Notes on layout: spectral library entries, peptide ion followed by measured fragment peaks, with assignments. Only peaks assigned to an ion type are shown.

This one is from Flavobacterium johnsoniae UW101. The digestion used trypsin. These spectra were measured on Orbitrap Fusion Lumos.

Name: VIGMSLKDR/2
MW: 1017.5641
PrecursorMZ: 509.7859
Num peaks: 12
175.118 29 y1
185.164 60 a2
213.159 13 b2
270.180 7 b3
403.711 22 y7(2+)
418.237 7 y3
460.253 15 y8(2+)
531.323 7 y4
618.353 26 y5
749.393 6 y6
806.414 100 y7
919.493 10 y8
How sure: 0.99